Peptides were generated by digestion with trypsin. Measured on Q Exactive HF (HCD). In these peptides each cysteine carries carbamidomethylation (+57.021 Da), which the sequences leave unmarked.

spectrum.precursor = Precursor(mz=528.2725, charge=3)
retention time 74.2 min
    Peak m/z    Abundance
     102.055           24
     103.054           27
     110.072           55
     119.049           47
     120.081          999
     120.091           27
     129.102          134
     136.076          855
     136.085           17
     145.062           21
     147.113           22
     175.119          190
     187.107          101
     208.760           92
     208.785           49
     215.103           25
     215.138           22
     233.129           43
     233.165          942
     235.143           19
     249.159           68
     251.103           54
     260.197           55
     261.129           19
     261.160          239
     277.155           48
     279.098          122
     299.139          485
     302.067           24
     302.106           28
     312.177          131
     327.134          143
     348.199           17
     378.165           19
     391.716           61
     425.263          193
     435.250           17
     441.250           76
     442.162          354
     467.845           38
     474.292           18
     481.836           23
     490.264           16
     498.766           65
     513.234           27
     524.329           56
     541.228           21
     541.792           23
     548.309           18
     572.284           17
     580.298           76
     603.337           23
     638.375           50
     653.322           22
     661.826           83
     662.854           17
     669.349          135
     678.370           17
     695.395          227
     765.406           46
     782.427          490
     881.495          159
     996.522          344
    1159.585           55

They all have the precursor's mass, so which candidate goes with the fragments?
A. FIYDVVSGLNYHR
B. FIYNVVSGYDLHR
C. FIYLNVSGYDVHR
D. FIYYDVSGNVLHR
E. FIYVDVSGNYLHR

Answer: D

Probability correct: 99%
Annotation: 110.072: H immonium; 120.081: F immonium; 136.076: Y immonium; 145.062: internal SG; 175.119: y1+; 187.107: internal VS; 215.103: internal DV; 233.165: a2+; 249.159: internal IY-CO; 251.103: internal YD-CO; 261.160: b2+; 277.155: internal IY; 279.098: internal YD; 299.139: internal YY-CO; 312.177: y2+; 327.134: internal YY; 348.199: y6++; 378.165: internal YDV; 391.716: y7++; 425.263: y3+; 441.250: y8++; 442.162: internal YYD; 498.766: y9++; 524.329: y4+; 541.228: internal YYDV; 580.298: y10++; 638.375: y5+; 653.322: y11-NH3++; 661.826: y11++; 678.370: y6-NH3+; 695.395: y6+; 765.406: y7-NH3+; 782.427: y7+; 881.495: y8+; 996.522: y9+; 1159.585: y10+